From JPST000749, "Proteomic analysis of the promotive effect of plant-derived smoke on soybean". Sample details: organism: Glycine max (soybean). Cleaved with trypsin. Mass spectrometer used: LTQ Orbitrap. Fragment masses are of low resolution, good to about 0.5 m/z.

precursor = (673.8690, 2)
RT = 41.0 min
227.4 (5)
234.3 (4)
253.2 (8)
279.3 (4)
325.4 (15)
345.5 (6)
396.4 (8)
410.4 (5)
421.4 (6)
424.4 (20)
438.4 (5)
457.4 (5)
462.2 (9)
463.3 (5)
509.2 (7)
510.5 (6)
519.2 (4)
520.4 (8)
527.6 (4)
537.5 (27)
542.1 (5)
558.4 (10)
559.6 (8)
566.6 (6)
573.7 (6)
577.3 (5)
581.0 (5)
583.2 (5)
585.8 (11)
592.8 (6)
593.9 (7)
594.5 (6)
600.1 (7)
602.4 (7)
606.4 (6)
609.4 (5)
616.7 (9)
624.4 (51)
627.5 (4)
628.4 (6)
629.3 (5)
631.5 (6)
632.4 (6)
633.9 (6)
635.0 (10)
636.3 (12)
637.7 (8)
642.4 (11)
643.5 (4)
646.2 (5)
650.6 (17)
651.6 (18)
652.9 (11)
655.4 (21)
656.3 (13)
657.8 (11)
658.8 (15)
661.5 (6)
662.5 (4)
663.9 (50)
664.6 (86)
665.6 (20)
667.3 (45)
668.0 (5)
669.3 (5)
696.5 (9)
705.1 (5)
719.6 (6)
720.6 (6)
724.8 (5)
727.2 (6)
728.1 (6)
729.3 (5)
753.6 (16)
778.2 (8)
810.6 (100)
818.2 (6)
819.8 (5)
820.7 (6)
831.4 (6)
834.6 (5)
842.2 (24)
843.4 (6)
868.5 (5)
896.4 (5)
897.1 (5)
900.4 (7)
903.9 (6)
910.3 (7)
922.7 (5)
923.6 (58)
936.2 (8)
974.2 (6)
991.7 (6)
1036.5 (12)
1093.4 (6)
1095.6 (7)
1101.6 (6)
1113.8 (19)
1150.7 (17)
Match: VPNLIGGSFLDSK [fair]; else VPNLIGGTFVDSK [speculative]
Precursor neutral mass: 1345.723 Da
Assignments (top candidate): {"234.3": "y_2", "396.4": "a_4", "424.4": "b_4", "520.4": "b_5-NH3", "537.5": "b_5", "594.5": "b_6", "609.4": "y_5", "624.4": "y_12++", "651.6": "b_7", "664.6": "parent-H2O++", "696.5": "y_6", "753.6": "y_7", "810.6": "y_8", "868.5": "b_9-NH3", "923.6": "y_9", "1095.6": "b_11-H2O", "1113.8": "b_11", "1150.7": "y_11"}